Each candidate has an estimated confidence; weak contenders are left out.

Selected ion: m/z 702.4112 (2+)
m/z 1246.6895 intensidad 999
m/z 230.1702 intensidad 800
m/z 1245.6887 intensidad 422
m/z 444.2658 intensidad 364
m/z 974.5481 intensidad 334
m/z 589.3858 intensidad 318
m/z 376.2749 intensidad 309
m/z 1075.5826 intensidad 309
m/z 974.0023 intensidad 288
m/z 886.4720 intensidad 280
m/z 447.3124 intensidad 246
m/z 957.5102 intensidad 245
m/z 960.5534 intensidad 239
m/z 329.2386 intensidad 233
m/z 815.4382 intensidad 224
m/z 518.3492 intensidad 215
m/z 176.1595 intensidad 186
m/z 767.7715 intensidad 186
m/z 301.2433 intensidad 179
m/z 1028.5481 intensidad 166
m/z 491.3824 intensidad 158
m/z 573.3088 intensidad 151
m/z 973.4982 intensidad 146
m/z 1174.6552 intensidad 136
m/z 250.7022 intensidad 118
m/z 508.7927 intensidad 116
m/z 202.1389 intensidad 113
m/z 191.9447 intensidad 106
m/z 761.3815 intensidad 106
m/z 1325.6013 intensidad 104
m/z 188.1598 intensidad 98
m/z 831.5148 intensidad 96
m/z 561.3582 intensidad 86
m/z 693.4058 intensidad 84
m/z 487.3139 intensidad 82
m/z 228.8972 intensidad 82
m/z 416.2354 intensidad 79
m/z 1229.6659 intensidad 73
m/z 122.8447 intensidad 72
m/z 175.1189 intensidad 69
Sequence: [+229.1629]-VDEEIAAAK[+229.1629]
Confidence: 0.99
Close rivals: none found
Mods: a TMT 6/10/11-plex tag on the N-terminus and a TMT 6/10/11-plex tag on K9 | Chemical formula: C56[13C]8H108N12[15N]2O20 | Calculated monoisotopic mass: 1402.8073 Da | Precursor error: +0.4 ppm | Matched intensity: 52% | Cleavages seen: 7 of 8 | Neutral mass: 1402.808 Da | Order taken from the database: E4-I5
Ions assigned:
* 230.1702 = intact tag
* 301.2433 = a1
* 329.2386 = b1
* 376.2749 = y1
* 444.2658 = b2
* 447.3124 = y2
* 518.3492 = y3
* 573.3088 = b3
* 589.3858 = y4
* 693.4058 = precursor-18(2+)
* 815.4382 = b5
* 831.5148 = y6
* 886.4720 = b6
* 957.5102 = b7
* 960.5534 = y7
* 1028.5481 = b8
* 1075.5826 = y8

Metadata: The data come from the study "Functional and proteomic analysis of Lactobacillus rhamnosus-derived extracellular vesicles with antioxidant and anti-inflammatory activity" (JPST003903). This one is from Lacticaseibacillus rhamnosus. Sample conditions: strain: BS-Pro-8 (KCTC 15876BP); material: bacterial vesicles (extracellular vesicles and cell-derived vesicles, pooled); method: TMT 6-plex, nano-LC C18, Orbitrap Exploris 480; tmt channels: extracellular vesicles and cell-derived vesicles. Protease used: trypsin. Ion dissociation was performed by HCD.